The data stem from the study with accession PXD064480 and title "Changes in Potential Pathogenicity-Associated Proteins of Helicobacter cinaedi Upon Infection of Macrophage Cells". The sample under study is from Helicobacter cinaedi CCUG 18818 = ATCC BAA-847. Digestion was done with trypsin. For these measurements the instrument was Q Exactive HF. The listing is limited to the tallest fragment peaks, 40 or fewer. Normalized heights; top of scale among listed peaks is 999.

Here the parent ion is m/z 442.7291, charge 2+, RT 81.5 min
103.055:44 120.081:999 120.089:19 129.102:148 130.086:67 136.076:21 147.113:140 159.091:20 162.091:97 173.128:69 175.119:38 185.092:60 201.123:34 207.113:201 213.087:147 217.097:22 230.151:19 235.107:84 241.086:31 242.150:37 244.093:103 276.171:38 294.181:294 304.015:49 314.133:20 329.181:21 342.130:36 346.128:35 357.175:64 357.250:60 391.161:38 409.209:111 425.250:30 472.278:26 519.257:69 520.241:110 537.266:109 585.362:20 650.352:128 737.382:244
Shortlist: {"FSIQDFK": "99%"}
Modified residues: none
Formula: C42H61N9O12
Calculated monoisotopic mass: 883.4440 Da
Intensity explained: 80%
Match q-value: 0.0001
Protein: HrgA protein (hrgA, A0AAI8MQ74)
Residues: 151-157
Measured neutral mass: 883.444 Da
Stretches of unproven order: none
Peak assignments:
120.08 → imm. F
129.10 → y1-H2O
130.09 → y1-NH3
147.11 → y1
173.13 → internal SI-CO
201.12 → internal SI
207.11 → a2
217.10 → b2-H2O
235.11 → b2
242.15 → internal IQ
244.09 → internal QD
276.17 → y2-H2O
294.18 → y2
329.18 → internal SIQ
357.18 → internal IQD
391.16 → internal QDF
409.21 → y3
519.26 → y4-H2O
520.24 → y4-NH3
537.27 → y4
650.35 → y5
737.38 → y6